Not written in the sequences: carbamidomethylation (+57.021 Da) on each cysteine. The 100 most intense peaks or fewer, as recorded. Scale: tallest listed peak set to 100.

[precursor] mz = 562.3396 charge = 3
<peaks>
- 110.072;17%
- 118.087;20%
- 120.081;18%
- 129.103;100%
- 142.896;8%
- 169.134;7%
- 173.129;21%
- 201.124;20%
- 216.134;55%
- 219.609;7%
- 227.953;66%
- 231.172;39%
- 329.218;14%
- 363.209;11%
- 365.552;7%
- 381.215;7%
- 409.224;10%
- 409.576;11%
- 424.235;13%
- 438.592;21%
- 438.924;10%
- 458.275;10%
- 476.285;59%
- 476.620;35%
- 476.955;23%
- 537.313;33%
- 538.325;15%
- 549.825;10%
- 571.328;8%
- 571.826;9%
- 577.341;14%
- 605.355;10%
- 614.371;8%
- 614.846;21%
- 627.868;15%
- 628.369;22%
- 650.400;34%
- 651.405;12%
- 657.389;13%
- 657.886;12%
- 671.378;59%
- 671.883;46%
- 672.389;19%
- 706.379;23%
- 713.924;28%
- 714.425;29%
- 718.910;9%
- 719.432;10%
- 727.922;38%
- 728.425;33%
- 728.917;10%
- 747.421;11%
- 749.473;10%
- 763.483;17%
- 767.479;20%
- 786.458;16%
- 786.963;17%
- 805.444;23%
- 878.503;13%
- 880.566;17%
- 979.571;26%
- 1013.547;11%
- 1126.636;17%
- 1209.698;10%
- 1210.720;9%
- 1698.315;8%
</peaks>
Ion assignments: immonium H (110.072), y1+ (118.087), immonium F (120.081), a2+ (173.129), b2+ (201.124), int SK (216.134), y2+ (231.172), b3+ (329.218), b4-H2O+ (458.275), b4+ (476.285), y5+ (538.325), b5+ (577.341), y11++ (605.355), b12++ (671.378), b12++ M+1 (671.883), b12++ M+2 (672.389), b6+ (706.379), b13-H2O++ (718.910), b13++ (727.922), b13++ M+1 (728.425), y7-H2O+ (749.473), y7+ (767.479), y14++ (786.458), y14++ M+1 (786.963), b7+ (805.444), y8+ (880.566), y11+ (1209.698)
Match: ISKFTEVLKTHGLLV (confident)
Calculated mass: 1683.9923 Da; Intensity explained: 47%; Bonds covered: 12 of 14; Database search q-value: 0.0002; Stretches of unproven order: K9-T10, H11-G12

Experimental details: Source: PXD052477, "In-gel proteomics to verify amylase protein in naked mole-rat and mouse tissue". Organisms in this study: Mus musculus and Heterocephalus glaber. Experimental condition: extract: in-gel tryptic digest. Cleaved with trypsin. Setup: Orbitrap Exploris 480, HCD.